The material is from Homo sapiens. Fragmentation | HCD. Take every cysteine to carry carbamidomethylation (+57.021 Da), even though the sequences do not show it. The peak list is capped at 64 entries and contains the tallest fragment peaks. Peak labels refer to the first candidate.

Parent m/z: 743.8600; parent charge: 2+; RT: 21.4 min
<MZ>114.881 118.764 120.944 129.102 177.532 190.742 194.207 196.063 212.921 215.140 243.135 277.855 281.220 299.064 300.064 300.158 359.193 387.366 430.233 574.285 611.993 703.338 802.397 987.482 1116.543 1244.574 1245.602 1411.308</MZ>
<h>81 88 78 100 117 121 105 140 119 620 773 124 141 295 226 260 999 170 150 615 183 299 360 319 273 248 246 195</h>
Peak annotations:
  359.193 y3 +PDK
  430.233 y4 +A
  574.285 y6 +GS
  703.338 y7 +E
  802.397 y8 +V
  987.482 y10 +GQ
  1244.574 y13 +GAE
  243.135 b2 +LE
  300.158 b3 +G
  129.102 y1-H2O
  215.140 a2
Leading candidate: LEGAEGQVEGSAPDK (99%)
Modifications: none | Molecular formula: C61H99N17O26 | Calculated monoisotopic mass: 1485.6947 Da | Precursor mass error: +7.2 ppm | Protein match: cAMP-dependent protein kinase inhibitor gamma (PKIG, Q9Y2B9) | Organism: Homo sapiens | Observed mass: 1485.705 Da | Order not shown by the fragments: L1-E2, A4-E5, G6-Q7, G10-S11, P13-K15